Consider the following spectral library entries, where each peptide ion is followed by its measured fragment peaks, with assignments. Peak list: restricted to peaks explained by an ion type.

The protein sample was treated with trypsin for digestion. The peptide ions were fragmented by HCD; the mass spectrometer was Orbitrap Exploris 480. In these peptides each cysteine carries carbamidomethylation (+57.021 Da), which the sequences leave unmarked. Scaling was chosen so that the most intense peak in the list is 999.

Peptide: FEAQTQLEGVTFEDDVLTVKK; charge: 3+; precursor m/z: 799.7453
120.08|999 [F immonium]
129.10|192 [y1-H2O]
147.11|66 [y1]
187.07|33 [internal EG]
200.10|151 [internal AQ]
212.10|43 [internal QT-H2O]
230.11|181 [internal QT]
240.13|40 [internal GVT-H2O]
243.13|51 [internal LE]
249.12|743 [a2]
258.15|41 [internal GVT]
275.21|152 [y2]
277.12|651 [b2]
283.14|34 [internal AQT-H2O]
300.15|48 [internal LEG]
301.15|44 [internal AQT]
343.20|61 [internal TQL]
348.16|136 [b3]
374.28|73 [y3]
429.21|36 [internal AQTQ]
472.24|45 [internal TQLE]
475.32|187 [y4]
476.21|61 [b4]
559.25|37 [b5-H2O]
577.26|40 [b5]
588.41|148 [y5]
597.32|62 [y10²⁺]
647.85|84 [y11²⁺]
687.31|33 [b6-H2O]
687.48|112 [y6]
705.32|68 [b6]
725.89|54 [y13²⁺]
790.41|47 [y14²⁺]
802.50|106 [y7]
818.41|51 [b7]
846.95|55 [y15²⁺]
917.53|211 [y8]
961.51|60 [y17²⁺]
1004.47|56 [b9]
1017.03|35 [y18-NH3²⁺]
1028.56|43 [y9-H2O]
1046.57|282 [y9]
1061.06|35 [y19²⁺]
1193.64|272 [y10]
1294.69|457 [y11]
1393.76|50 [y12]
1450.78|198 [y13]
1579.82|114 [y14]
1692.91|55 [y15]
Est. probability: 0.99

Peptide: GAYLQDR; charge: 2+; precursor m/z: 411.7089
112.09|40 [R-NH3 immonium]
129.07|100 [b2]
136.08|999 [Y immonium]
158.09|57 [y1-NH3]
175.12|297 [y1]
242.15|22 [internal LQ]
244.09|15 [internal QD]
249.16|158 [internal YL-CO]
273.12|18 [y2-NH3]
277.16|23 [internal YL]
290.15|50 [y2]
292.13|78 [b3]
347.68|22 [y5²⁺]
400.19|34 [y3-H2O]
401.18|67 [y3-NH3]
418.20|463 [y3]
514.26|36 [y4-NH3]
531.29|583 [y4]
677.33|27 [y5-NH3]
694.35|336 [y5]
Est. probability: 0.99

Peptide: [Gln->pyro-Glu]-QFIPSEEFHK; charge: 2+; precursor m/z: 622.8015
110.07|535 [H immonium]
120.08|509 [F immonium]
129.10|999 [y1-H2O]
130.09|496 [y1-NH3]
147.11|851 [y1]
284.17|141 [y2]
437.21|559 [y7²⁺]
689.33|115 [y5]
727.30|178 [internal PSEEFH]
776.36|438 [y6]
873.41|801 [y7]
986.49|235 [y8]
Est. probability: 0.99

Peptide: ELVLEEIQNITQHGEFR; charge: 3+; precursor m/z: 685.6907
120.08|383 [F immonium]
175.12|210 [y1]
215.14|999 [a2]
225.12|176 [b2-H2O]
243.13|998 [b2]
322.19|238 [y2]
324.19|186 [b3-H2O]
342.20|228 [b3]
508.25|250 [y4]
606.79|220 [y10-NH3²⁺]
645.31|314 [y5]
773.37|182 [y6]
800.89|174 [y13²⁺]
801.39|187 [y13²⁺ isotope]
857.43|168 [y14²⁺]
874.41|661 [y7]
987.50|203 [y8]
1101.54|353 [y9]
1229.60|261 [y10]
Est. probability: 0.99

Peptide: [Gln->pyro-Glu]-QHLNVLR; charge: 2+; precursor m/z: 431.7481
110.07|166 [H immonium]
112.09|15 [R-NH3 immonium]
158.09|35 [y1-NH3]
175.12|276 [y1]
185.16|18 [internal VL-CO]
186.12|21 [internal NV-CO]
213.16|15 [internal VL]
214.12|27 [internal NV]
221.10|601 [a2]
228.13|49 [internal LN]
249.10|999 [b2]
271.18|67 [y2-NH3]
288.20|132 [y2]
327.20|47 [internal LNV]
334.19|31 [a3]
362.18|130 [b3]
370.24|20 [y3-NH3]
376.23|46 [y6²⁺]
387.27|136 [y3]
422.74|32 [precursor-H2O²⁺]
423.24|39 [precursor-NH3²⁺]
448.23|36 [a4]
476.22|128 [b4]
484.29|72 [y4-NH3]
501.31|576 [y4]
575.29|32 [b5]
597.37|45 [y5-NH3]
614.40|560 [y5]
Est. probability: 0.99